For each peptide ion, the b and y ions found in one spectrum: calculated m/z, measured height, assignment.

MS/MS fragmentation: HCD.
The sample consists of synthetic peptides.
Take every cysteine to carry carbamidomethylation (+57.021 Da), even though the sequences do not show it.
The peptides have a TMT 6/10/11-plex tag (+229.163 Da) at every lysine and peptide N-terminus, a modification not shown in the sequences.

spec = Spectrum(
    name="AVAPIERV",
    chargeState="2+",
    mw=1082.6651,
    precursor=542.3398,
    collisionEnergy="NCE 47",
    peaks={118.086: (5.0, "y1"), 274.187: (16.0, "y2"), 301.207: (37.0, "b1"), 400.276: (44.0, "b2"), 403.230: (2.0, "y3"), 471.313: (100.0, "b3"), 568.366: (6.0, "b4"), 613.367: (5.0, "y5"), 681.450: (9.0, "b5"), 684.404: (11.0, "y6"), 783.472: (5.0, "y7"), 810.492: (4.0, "b6")}
)

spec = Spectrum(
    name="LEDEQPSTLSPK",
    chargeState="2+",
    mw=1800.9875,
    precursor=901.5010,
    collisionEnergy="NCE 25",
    peaks={343.254: (17.0, "b1"), 376.276: (10.0, "y1"), 472.297: (17.0, "b2"), 473.328: (100.0, "y2"), 560.361: (49.0, "y3"), 587.324: (66.0, "b3"), 673.445: (11.0, "y4"), 716.366: (29.0, "b4"), 774.492: (8.0, "y5"), 844.425: (87.0, "b5"), 861.524: (4.0, "y6"), 941.478: (4.0, "b6"), 958.577: (80.0, "y7"), 1028.510: (6.0, "b7"), 1086.636: (15.0, "y8"), 1129.557: (10.0, "b8"), 1215.678: (45.0, "y9"), 1242.641: (28.0, "b9"), 1329.674: (53.0, "b10"), 1330.705: (30.0, "y10"), 1459.748: (11.0, "y11")}
)

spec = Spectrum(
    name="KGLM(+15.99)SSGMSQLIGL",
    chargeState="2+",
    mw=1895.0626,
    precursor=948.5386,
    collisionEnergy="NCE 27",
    peaks={302.207: (3.3, "y3"), 415.292: (1.7, "y4"), 587.428: (3.3, "b1"), 633.851: (5.0, "b8(2+)"), 677.367: (5.0, "b9(2+)"), 741.396: (51.7, "b10(2+)"), 797.938: (100.0, "b11(2+)"), 854.481: (78.3, "b12(2+)"), 882.991: (20.0, "b13(2+)"), 1266.695: (1.7, "b8"), 1481.786: (1.7, "b10")}
)

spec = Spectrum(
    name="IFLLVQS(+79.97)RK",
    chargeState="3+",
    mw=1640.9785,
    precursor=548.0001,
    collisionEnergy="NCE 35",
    peaks={266.692: (69.0, "y2(2+)"), 343.254: (37.0, "b1"), 376.276: (40.0, "y1"), 490.323: (28.0, "b2"), 603.407: (80.0, "b3"), 650.373: (6.0, "y8(2+)"), 716.491: (100.0, "b4"), 815.559: (32.0, "b5"), 943.618: (6.0, "b6")}
)

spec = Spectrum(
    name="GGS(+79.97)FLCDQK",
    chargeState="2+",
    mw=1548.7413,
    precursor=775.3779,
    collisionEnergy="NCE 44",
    peaks={287.192: (55.0, "b1"), 344.213: (51.0, "b2"), 376.276: (70.0, "y1"), 504.334: (100.0, "y2"), 619.361: (19.0, "y3"), 779.392: (22.0, "y4"), 892.476: (10.0, "y5")}
)

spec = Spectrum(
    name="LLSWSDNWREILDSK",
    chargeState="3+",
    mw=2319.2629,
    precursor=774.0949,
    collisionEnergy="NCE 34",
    peaks={343.254: (37.5, "b1"), 456.338: (25.0, "b2"), 463.308: (100.0, "y2"), 543.370: (12.5, "b3"), 578.335: (25.0, "y3"), 691.419: (12.5, "y4"), 695.388: (87.5, "y9(2+)"), 929.488: (37.5, "b13(2+)"), 931.509: (25.0, "b6"), 989.515: (12.5, "y14(2+)")}
)

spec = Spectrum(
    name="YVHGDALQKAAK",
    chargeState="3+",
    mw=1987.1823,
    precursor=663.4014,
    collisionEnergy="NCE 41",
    peaks={315.184: (6.0, "b3(2+)"), 376.276: (81.0, "y1"), 393.234: (100.0, "b1"), 401.208: (25.0, "b5(2+)"), 436.727: (14.0, "b6(2+)"), 438.308: (12.0, "y4(2+)"), 447.313: (40.0, "y2"), 492.302: (67.0, "b2"), 502.337: (14.0, "y5(2+)"), 518.350: (38.0, "y3"), 558.879: (11.0, "y6(2+)"), 594.397: (48.0, "y7(2+)"), 629.361: (21.0, "b3"), 651.911: (8.0, "y8(2+)"), 680.422: (36.0, "y9(2+)"), 686.382: (7.0, "b4"), 748.951: (44.0, "y10(2+)"), 771.446: (13.0, "b10(2+)"), 798.485: (19.0, "y11(2+)"), 801.409: (36.0, "b5"), 872.446: (12.0, "b6"), 875.608: (10.0, "y4"), 985.530: (9.0, "b7"), 1113.589: (9.0, "b8")}
)

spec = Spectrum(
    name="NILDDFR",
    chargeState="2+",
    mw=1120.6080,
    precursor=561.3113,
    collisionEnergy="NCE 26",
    peaks={175.119: (7.0, "y1"), 322.187: (100.0, "y2"), 344.213: (1.0, "b1"), 437.214: (10.0, "y3"), 457.297: (3.0, "b2"), 570.381: (2.0, "b3"), 685.408: (13.0, "b4"), 778.409: (2.0, "y6"), 800.435: (92.0, "b5"), 947.504: (3.0, "b6")}
)